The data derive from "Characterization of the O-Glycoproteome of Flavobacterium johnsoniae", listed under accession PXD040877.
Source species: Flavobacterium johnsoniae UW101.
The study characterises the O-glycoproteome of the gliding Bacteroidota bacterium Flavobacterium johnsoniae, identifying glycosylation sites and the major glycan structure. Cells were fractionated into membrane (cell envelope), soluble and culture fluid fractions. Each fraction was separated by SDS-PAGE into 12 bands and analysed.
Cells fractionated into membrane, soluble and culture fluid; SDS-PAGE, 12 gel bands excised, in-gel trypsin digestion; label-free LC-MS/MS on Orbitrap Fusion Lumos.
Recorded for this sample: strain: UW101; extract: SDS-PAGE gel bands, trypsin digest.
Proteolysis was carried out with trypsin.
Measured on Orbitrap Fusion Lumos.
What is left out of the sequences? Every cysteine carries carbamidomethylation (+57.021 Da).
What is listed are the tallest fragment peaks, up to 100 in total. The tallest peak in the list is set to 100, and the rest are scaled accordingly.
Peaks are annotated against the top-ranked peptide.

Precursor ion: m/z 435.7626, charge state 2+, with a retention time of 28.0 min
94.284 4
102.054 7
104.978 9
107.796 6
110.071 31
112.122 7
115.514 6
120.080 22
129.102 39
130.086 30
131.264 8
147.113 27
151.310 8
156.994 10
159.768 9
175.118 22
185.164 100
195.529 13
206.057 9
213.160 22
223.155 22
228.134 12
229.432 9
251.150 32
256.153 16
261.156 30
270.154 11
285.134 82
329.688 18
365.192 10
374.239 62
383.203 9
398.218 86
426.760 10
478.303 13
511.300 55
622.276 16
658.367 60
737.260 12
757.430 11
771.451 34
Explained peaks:
| m/z | ion |
|---|---|
| 147.113 | y1 |
| 261.156 | y2 |
| 374.239 | y3 |
| 511.300 | y4 |
| 256.153 | y4++ |
| 658.367 | y5 |
| 329.688 | y5++ |
| 771.451 | y6 |
| 213.160 | b2 |
| 129.102 | y1-H2O |
| 130.086 | y1-NH3 |
| 185.164 | a2 |
| 426.760 | parent-H2O++ |
| 223.155 | internal HL-CO |
| 228.134 | internal LN |
| 251.150 | internal HL |
| 285.134 | internal FH |
| 365.192 | internal HLN |
| 398.218 | internal LFH |
| 110.071 | H immonium |
| 120.080 | F immonium |
Peptide call: VLFHLNK
Posterior probability: 99%
Modified residues: none
Formula: C42H67N11O9
Calculated monoisotopic mass: 869.5123 Da
Explained intensity: 80%
Cleavages seen: 6 of 6
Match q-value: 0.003
From protein: DUF3037 domain-containing protein (Fjoh_2565, A5FGT2)
Protein's organism: Flavobacterium johnsoniae